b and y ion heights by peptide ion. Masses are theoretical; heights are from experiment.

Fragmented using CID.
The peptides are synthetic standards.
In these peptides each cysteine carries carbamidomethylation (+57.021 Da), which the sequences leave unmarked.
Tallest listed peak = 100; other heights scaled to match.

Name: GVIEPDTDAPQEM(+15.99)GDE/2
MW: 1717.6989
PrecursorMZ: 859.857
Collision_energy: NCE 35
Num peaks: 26
263.09 1 y2
270.18 5 b3
320.11 3 y3
399.22 32 b4
467.14 5 y4
496.28 1 b5
596.19 7 y5
611.30 3 b6
712.35 16 b7
724.25 2 y6
821.30 100 y7
827.38 39 b8
892.34 30 y8
898.42 72 b9
995.47 1 b10
1007.36 16 y9
1108.41 7 y10
1123.53 11 b11
1223.44 1 y11
1252.57 9 b12
1320.49 100 y12
1399.60 10 b13
1449.53 25 y13
1456.63 2 b14
1562.62 1 y14
1571.65 1 b15

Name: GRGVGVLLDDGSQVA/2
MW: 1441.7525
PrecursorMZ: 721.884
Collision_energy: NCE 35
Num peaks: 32
214.13 1 b2
271.15 1 b3
317.18 1 y3
320.20 1 b7(2+)
370.22 8 b4
376.74 1 b8(2+)
404.21 1 y4
427.24 3 b5
434.26 1 b9(2+)
461.24 2 y5
491.77 1 b10(2+)
520.28 2 b11(2+)
526.31 31 b6
563.80 8 b12(2+)
576.26 6 y6
627.83 47 b13(2+)
639.39 23 b7
677.36 100 b14(2+)
691.29 19 y7
693.37 5 y14(2+)
752.48 36 b8
804.37 14 y8
867.50 20 b9
917.46 22 y9
982.53 16 b10
1016.53 1 y10
1039.55 4 b11
1073.55 7 y11
1126.59 10 b12
1172.62 1 y12
1229.64 3 y13
1254.64 14 b13

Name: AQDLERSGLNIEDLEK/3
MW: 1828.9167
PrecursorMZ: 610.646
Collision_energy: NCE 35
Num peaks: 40
195.12 1 y3(2+)
200.10 4 b2
276.16 1 y2
315.13 3 b3
317.16 1 y5(2+)
357.18 1 b6(2+)
373.70 1 y6(2+)
389.24 2 y3
428.21 1 b4
429.21 2 b8(2+)
430.72 2 y7(2+)
485.75 6 b9(2+)
487.26 2 y8(2+)
504.27 3 y4
542.77 6 b10(2+)
557.26 1 b5
559.29 1 y10(2+)
599.31 29 b11(2+)
633.31 14 y5
637.34 5 y11(2+)
663.84 1 b12(2+)
701.86 7 y12(2+)
713.36 1 b6
721.35 2 b13(2+)
746.39 6 y6
758.40 16 y13(2+)
777.89 1 b14(2+)
800.39 1 b7
815.92 100 y14(2+)
842.41 2 b15(2+)
857.41 2 b8
860.44 7 y7
879.95 1 y15(2+)
970.50 4 b9
973.52 1 y8
1030.54 1 y9
1084.54 1 b10
1117.57 1 y10
1197.62 1 b11
1326.66 1 b12

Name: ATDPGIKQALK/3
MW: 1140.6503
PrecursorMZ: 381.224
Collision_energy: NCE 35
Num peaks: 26
147.11 1 y1
166.12 1 y3(2+)
173.09 6 b2
230.15 1 y4(2+)
260.20 1 y2
288.12 8 b3
294.20 1 y5(2+)
331.23 1 y3
342.19 1 b7(2+)
379.25 1 y7(2+)
385.17 1 b4
406.22 1 b8(2+)
427.78 100 y8(2+)
442.19 1 b5
459.29 1 y4
485.29 36 y9(2+)
498.28 1 b10(2+)
535.81 16 y10(2+)
555.28 1 b6
587.39 1 y5
683.37 1 b7
700.47 1 y6
757.49 1 y7
811.43 1 b8
854.55 1 y8
882.47 1 b9

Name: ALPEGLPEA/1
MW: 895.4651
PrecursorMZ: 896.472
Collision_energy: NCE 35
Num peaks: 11
282.18 1 b3
316.15 10 y3
411.22 1 b4
429.23 1 y4
468.25 7 b5
486.26 2 y5
581.33 100 b6
615.30 1 y6
678.38 2 b7
712.35 58 y7
807.42 6 b8

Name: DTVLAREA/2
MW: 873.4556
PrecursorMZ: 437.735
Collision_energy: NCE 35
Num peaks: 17
217.08 16 b2
219.10 3 y2
280.16 1 y5(2+)
316.15 27 b3
328.69 1 b6(2+)
329.70 15 y6(2+)
375.20 18 y3
380.22 1 y7(2+)
393.21 9 b7(2+)
429.23 65 b4
446.24 66 y4
500.27 9 b5
559.32 100 y5
656.37 11 b6
658.39 36 y6
759.44 1 y7
785.42 6 b7

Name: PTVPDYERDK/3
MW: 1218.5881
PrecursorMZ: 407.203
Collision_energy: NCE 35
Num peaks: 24
131.57 1 y2(2+)
147.11 3 y1
199.11 5 b2
209.62 1 y3(2+)
262.14 1 y2
274.15 1 y4(2+)
298.18 7 b3
355.68 100 y5(2+)
395.23 2 b4
413.19 1 y6(2+)
418.24 3 y3
461.72 59 y7(2+)
479.74 1 b8(2+)
510.26 24 b5
511.25 48 y8(2+)
537.25 13 b9(2+)
547.28 4 y4
561.77 31 y9(2+)
673.32 1 b6
710.35 2 y5
802.36 1 b7
825.37 1 y6
922.43 4 y7
958.46 1 b8

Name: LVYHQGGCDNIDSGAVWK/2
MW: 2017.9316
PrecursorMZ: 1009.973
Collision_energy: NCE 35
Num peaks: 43
333.19 20 y2
376.22 1 b3
432.26 10 y3
495.26 1 y9(2+)
503.30 3 y4
513.28 16 b4
560.32 8 y5
629.29 2 b11(2+)
641.34 32 b5
647.35 90 y6
661.30 1 y12(2+)
689.81 1 y13(2+)
698.36 10 b6
730.32 2 b13(2+)
753.84 10 y14(2+)
755.38 9 b7
758.83 5 b14(2+)
762.38 35 y7
794.35 10 b15(2+)
822.37 80 y15(2+)
843.88 7 b16(2+)
875.46 7 y8
903.90 100 y16(2+)
915.41 11 b8
936.92 23 b17(2+)
953.43 8 y17(2+)
989.51 50 y9
1030.44 34 b9
1104.53 11 y10
1144.48 11 b10
1257.57 26 b11
1264.56 9 y11
1321.58 19 y12
1372.59 85 b12
1378.61 95 y13
1459.63 6 b13
1506.66 20 y14
1516.65 2 b14
1587.69 21 b15
1643.72 5 y15
1686.75 39 b16
1806.79 1 y16
1872.83 5 b17

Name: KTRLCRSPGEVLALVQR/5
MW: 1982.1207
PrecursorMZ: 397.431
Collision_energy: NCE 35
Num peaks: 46
129.42 1 b3(3+)
152.09 1 y2(2+)
167.12 1 b4(3+)
175.12 2 y1
193.63 1 b3(2+)
201.63 5 y3(2+)
230.15 1 b2
250.17 1 b4(2+)
258.17 5 y4(2+)
272.49 1 b6(3+)
293.69 2 y5(2+)
301.50 1 b7(3+)
303.18 20 y2
330.19 1 b5(2+)
333.86 1 b8(3+)
350.23 1 y6(2+)
386.25 1 b3
395.88 1 b10(3+)
402.25 11 y3
408.24 1 b6(2+)
428.90 5 b11(3+)
442.26 1 y12(3+)
464.28 1 y8(2+)
466.59 18 b12(3+)
490.27 100 b13(3+)
495.60 1 y13(3+)
499.34 1 b4
500.28 1 b8(2+)
515.33 4 y4
527.97 66 b14(3+)
533.30 1 y14(3+)
541.32 1 y10(2+)
560.99 1 b15(3+)
584.84 1 y11(2+)
585.33 1 y15(3+)
586.37 1 y5
593.31 1 b10(2+)
619.02 1 y16(3+)
642.85 1 b11(2+)
659.37 1 b5
699.39 2 b12(2+)
699.45 2 y6
734.91 7 b13(2+)
791.45 1 b14(2+)
840.98 1 b15(2+)
902.50 1 b7

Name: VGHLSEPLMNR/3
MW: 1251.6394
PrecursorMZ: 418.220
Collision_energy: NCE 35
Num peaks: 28
145.08 1 y2(2+)
157.10 10 b2
175.12 27 y1
204.12 3 b4(2+)
210.60 7 y3(2+)
267.15 1 y4(2+)
289.16 41 y2
294.16 5 b3
312.16 17 b6(2+)
315.67 100 y5(2+)
360.69 86 b7(2+)
380.19 6 y6(2+)
407.24 25 b4
420.20 4 y3
423.71 2 y7(2+)
480.25 5 y8(2+)
482.75 12 b9(2+)
494.27 6 b5
533.29 42 y4
539.77 5 b10(2+)
548.78 11 y9(2+)
577.29 7 y10(2+)
623.31 50 b6
630.34 20 y5
720.37 10 b7
759.38 1 y6
833.45 3 b8
846.41 1 y7